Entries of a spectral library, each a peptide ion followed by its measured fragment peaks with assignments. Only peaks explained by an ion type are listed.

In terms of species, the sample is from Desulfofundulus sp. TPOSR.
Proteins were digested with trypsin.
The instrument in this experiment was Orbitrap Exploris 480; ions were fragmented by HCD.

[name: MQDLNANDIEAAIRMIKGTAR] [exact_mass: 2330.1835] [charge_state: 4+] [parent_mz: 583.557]
mass/charge | Relative | Annotation
104.053 | 36 | M immonium
175.120 | 5 | y1+
186.088 | 5 | NA internal
201.124 | 22 | DL-CO internal
229.118 | 7 | DL internal
243.081 | 5 | b2-NH3+
244.094 | 5 | QD internal
260.107 | 12 | b2+
343.162 | 5 | DLN internal
375.134 | 12 | b3+
404.226 | 5 | y4+
488.219 | 6 | b4+
523.320 | 4 | y9++
532.322 | 5 | y5+
558.839 | 15 | y10++
594.358 | 46 | y11++
602.261 | 5 | b5+
649.875 | 9 | y12-H2O++
650.369 | 11 | y12-NH3++
658.879 | 100 | y12++
673.298 | 6 | b6+
715.422 | 28 | y13++
772.937 | 28 | y14++
821.443 | 6 | y15-NH3++
829.956 | 23 | y15++
856.962 | 6 | y16-NH3++
865.478 | 21 | y16++
902.371 | 9 | b8+
913.987 | 9 | y17-NH3++
922.499 | 20 | y17++
//
Est. probability: 99%